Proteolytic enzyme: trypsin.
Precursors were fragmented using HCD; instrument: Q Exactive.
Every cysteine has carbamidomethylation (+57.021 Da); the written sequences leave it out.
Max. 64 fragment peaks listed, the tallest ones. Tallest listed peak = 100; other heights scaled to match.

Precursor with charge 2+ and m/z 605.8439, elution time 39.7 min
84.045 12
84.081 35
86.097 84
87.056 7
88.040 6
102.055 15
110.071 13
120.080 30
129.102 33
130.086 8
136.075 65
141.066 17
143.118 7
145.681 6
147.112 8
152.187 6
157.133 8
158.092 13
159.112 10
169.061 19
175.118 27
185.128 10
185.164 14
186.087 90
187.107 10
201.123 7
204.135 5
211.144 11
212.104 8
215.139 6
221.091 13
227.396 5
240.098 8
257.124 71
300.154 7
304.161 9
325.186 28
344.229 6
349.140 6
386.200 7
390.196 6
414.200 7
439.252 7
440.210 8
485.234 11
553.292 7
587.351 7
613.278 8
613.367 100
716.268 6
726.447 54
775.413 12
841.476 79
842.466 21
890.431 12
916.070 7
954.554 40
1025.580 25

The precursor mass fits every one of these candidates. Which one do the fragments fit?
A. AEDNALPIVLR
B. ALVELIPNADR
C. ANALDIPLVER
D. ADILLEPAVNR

(C)
b and y ions matched in the spectrum: 1 for A, 2 for B, 9 for C and 2 for D.

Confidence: firm, 99%
Annotated peaks:
mz,ion
175.12,y1
304.16,y2
613.37,y5
726.45,y6
841.48,y7
954.55,y8
186.09,b2
257.12,b3
485.23,b5
386.20,y3-NH3
169.06,b2-NH3
240.10,b3-NH3
158.09,a2
157.13,int(AL-CO)
185.13,int(AL)
211.14,int(IP)
300.15,int(ALD)
414.20,int(NALD)
439.25,int(LDIP)
84.05,imm E-H2O
86.10,imm L/I
87.06,imm N
88.04,imm D
102.06,imm E